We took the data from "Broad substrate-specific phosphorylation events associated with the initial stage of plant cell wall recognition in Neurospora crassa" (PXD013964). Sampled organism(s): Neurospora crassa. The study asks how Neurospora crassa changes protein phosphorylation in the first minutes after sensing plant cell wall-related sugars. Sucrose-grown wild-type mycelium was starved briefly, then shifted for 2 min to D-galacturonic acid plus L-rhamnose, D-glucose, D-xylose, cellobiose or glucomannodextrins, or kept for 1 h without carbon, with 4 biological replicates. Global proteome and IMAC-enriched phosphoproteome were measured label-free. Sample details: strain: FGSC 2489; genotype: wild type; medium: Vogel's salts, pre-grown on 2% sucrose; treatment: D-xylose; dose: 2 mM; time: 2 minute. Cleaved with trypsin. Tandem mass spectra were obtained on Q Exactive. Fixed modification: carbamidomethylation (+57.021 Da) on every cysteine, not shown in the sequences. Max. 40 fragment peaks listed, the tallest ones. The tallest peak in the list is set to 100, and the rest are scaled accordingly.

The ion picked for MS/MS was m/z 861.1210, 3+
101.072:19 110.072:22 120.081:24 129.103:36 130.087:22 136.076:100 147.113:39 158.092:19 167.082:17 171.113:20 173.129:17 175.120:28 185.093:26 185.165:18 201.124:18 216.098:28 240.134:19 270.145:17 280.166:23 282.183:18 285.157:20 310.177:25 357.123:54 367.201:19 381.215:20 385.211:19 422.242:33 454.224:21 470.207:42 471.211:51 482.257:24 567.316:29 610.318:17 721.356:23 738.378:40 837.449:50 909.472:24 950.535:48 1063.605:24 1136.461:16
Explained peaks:
147.113,y1
310.177,y2
381.215,y3
482.257,y4
610.318,y5
738.378,y6
837.449,y7
950.535,y8
1063.605,y9
185.093,b2
385.211,b4
129.103,y1-H2O
130.087,y1-NH3
721.356,y6-NH3
167.082,b2-H2O
280.166,b3-H2O
367.201,b4-H2O
454.224,b5-H2O
567.316,b6-H2O
909.472,b10-H2O
173.129,int SL-CO
201.124,int SL
216.098,int SQ
101.072,imm. Q
136.076,imm. Y
First choice: PSLSSISGPTYVNSQLLVQQTAYK - 90%
PTMs: none | Chemical formula: C115H185N29O38 | Monoisotopic mass: 2580.3435 Da | Mass error: -0.9 ppm | Matched intensity: 64% | Cleavages seen: 11 of 23 | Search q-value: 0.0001 | Species: Neurospora crassa | Measured neutral mass: 2580.341 Da